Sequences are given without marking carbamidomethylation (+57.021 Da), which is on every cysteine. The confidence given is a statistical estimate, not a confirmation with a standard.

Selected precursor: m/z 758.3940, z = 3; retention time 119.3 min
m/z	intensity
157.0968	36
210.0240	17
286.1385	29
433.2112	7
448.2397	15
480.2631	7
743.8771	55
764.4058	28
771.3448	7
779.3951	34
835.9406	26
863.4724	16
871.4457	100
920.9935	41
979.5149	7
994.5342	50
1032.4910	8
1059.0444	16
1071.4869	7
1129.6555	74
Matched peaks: 157.10 -> b2; 286.14 -> b3; 433.21 -> b4; 480.26 -> y4; 743.88 -> y14²⁺; 764.41 -> y7; 779.40 -> y15²⁺; 835.94 -> y16²⁺; 863.47 -> y8; 871.45 -> y17²⁺; 920.99 -> y18²⁺; 994.53 -> y19²⁺; 1059.04 -> y20²⁺
Proposed peptide: GVEFVALAHGDDKAVANVHAPR
Certainty: good
Modified residues: none
Elemental formula: C100H157N31O30
Precursor mass error: -4.9 ppm
Intensity explained: 77%
Backbone bonds with an ion: 10 of 21
Organism: Pseudomonas putida
Order taken from the database: G1-V2, H9-A14, A16-V18, H19-R22

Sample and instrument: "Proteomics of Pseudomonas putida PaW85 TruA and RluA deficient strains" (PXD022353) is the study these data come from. Taxon: Pseudomonas putida KT2440. Sample details: strain: PaW85 (KT2440 isogenic); material: whole cells; genotype: rluA deletion; medium: M9 glucose + casamino acids; time: mid-log phase. enzyme=trypsin. MS used: LTQ Orbitrap XL.